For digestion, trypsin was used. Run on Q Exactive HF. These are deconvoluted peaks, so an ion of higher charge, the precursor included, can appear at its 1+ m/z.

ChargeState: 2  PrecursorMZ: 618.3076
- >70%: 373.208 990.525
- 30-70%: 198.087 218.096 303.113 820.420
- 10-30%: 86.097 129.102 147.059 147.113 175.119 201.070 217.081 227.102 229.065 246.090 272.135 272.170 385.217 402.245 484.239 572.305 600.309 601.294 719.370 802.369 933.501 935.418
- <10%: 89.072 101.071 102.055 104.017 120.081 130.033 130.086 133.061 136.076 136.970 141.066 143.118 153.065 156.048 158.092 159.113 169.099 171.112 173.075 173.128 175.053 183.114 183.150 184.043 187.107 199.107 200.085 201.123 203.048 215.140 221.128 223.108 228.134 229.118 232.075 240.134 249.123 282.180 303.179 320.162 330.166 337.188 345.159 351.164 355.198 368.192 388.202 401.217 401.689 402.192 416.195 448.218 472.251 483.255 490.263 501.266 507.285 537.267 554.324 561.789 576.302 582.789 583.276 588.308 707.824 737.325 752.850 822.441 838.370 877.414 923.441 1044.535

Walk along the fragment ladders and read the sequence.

Precursor: m/z 618.3076; charge: 2+; neutral mass: 1234.601 Da.

y ladder as read from the C-terminus, with water plus a proton (19.018) as the base:
y1 147.113: +128.095 = K
y3 373.208: +226.095 = perhaps E + P (order unknown)
y4 501.266: +128.058 = Q
y5 572.305: +71.039 = A
y6 719.370: +147.065 = F
y7 820.420: +101.050 = T
y8 933.501: +113.081 = L/I
y9 990.525: +57.024 = G
Interval from the last y ion to the full peptide (MH+): 245.08 = perhaps M + N (order unknown)

b-ion series, N-terminus onward, starting at 1.007 (a proton):
b2 246.090: +245.083 = perhaps M + N (order unknown)
b3 303.113: +57.023 = G
b4 416.195: +113.082 = L/I

Result: [245.083 Da]GLTFAQ[226.095 Da]K, incomplete where a mass is shown. Any L could be I.

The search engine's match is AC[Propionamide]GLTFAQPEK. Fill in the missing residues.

245.083 = AC[Propionamide] (calculated 245.083)
226.095 = PE (calculated 226.095)
Whole peptide: calculated 1234.602 Da, measured 1234.601.

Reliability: 90%
Assigned peaks:
mz,ion
86.10,Imm-L/I
101.07,Imm-Q
102.06,Imm-E
120.08,Imm-F
129.10,y1-H2O
130.09,y1-NH3
143.12,internal GL-CO
147.11,y1
171.11,internal GL
199.11,internal PE-CO
215.14,internal LT
218.10,a2
221.13,internal TF-CO
227.10,internal PE
232.08,internal C[Propionamide]G
246.09,b2
249.12,internal TF
303.11,b3
320.16,internal TFA
345.16,internal C[Propionamide]GL
355.20,y3-H2O
373.21,y3
388.20,a4
416.20,b4
448.22,internal TFAQ
483.26,y4-H2O
484.24,y4-NH3
501.27,y4
572.31,y5
582.79,y10++
719.37,y6
820.42,y7
933.50,y8
990.53,y9